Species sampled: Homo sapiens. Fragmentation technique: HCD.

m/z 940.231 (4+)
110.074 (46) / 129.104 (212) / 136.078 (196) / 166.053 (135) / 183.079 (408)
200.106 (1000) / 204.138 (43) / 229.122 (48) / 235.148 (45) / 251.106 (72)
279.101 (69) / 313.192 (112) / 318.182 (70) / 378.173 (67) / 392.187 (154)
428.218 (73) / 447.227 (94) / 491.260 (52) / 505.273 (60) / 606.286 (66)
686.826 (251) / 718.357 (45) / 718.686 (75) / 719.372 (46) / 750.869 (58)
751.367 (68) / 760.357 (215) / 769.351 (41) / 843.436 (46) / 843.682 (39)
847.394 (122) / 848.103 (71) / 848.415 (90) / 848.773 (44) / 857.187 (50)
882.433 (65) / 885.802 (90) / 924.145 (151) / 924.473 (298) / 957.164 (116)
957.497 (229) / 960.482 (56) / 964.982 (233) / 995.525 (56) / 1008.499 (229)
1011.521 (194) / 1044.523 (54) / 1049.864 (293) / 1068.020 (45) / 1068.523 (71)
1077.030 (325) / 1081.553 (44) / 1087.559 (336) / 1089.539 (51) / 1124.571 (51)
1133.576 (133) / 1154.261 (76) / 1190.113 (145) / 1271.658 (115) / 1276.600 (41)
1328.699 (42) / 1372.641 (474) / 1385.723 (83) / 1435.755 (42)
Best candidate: [Acetyl]-KKAQLDYVDLYLIHSPMSLKPGEELSPTDENGK, 0.95
Modified residues: acetylation on the N-terminus | Formula: C167H265N41O55S | Calculated monoisotopic mass: 3756.8920 Da | Bond coverage: 20 of 32 | Protein match: Aldo-keto reductase family 1 member C3 (AKR1C3, P42330) | Neutral mass: 3756.895 Da | Order not shown by the fragments: K1-Q4, P16-L19, P21-E24, P27-D29, G32-K33
Peaks accounted for: y2 +GK (204.138); y3 +N (318.182); y4 +E (447.227); y7 +PTD (760.357); y8 +S (847.394); y9 +L (960.482); y13 (1372.641); y13++ (686.826); y14++ +K (750.869); y18++ (964.982); y19++ +S (1008.499); y20++ +H (1077.030); y20+++ (718.357); y21++ +I (1133.576); y22++ +L (1190.113); y23++ +Y (1271.658); y23+++ (848.103); y24+++ +L (885.802); y25+++ +D (924.145); y26+++ +V (957.164); y27+++ +Y (1011.521); y28+++ +D (1049.864); y29+++ +L (1087.559); y1-H2O (129.104); y20-H2O++ (1068.020); y20-NH3++ (1068.523); y21-H2O++ (1124.571); int. AQ (200.106); int. LD (229.122); int. DY-CO (251.106); int. DY (279.101); int. AQL (313.192); int. DYV (378.173); int. LDY (392.187); int. AQLD (428.218); int. LDYV (491.260); int. DLYL (505.273); imm(H) (110.074); imm(Y) (136.078); y20+++ isotope (718.686); y14++ isotope (751.367); y25+++ isotope (924.473); y26+++ isotope (957.497)